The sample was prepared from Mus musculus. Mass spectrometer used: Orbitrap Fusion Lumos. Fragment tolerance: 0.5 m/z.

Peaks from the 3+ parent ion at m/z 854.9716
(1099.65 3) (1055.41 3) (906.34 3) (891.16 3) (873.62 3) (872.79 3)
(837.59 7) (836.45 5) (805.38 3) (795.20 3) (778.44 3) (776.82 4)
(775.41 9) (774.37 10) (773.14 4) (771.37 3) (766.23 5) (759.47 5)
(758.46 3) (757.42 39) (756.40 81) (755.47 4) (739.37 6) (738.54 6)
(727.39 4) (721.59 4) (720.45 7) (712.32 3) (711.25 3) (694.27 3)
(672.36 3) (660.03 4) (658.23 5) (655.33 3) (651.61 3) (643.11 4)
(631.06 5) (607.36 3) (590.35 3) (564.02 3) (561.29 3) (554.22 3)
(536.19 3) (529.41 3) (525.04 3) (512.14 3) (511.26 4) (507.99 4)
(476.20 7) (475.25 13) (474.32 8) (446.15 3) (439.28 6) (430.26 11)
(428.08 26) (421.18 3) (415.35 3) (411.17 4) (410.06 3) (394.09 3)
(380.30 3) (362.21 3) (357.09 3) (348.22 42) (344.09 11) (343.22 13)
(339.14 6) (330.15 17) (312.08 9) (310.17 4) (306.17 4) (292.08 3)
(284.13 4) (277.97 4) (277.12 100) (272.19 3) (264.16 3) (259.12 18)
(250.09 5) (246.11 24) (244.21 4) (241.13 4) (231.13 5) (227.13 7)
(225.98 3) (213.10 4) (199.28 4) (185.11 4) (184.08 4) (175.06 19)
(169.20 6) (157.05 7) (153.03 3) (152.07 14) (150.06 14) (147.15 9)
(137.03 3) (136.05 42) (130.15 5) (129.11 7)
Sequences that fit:
* EES(ph)EDDQNHS(ph)DEDNTEVSPVK	0.90
Mods: phosphorylation on S3 and phosphorylation on S10 | Molecular formula: C94H145N27O53P2 | Calculated mass: 2561.8956 Da | Share of listed intensity explained: 13% | Protein: Ras-specific guanine nucleotide-releasing factor 1 (Rasgrf1, P27671) | Position in protein: 828-848 | Species: Mus musculus | Measured neutral mass: 2561.893 Da | Stretches of unproven order: S3-N14
Peaks accounted for: 129.11 y1-H2O; 147.15 y1; 231.13 a2; 246.11 y2; 259.12 b2; 330.15 y6^2+; 343.22 y3; 430.26 y4; 529.41 y5; 759.47 y7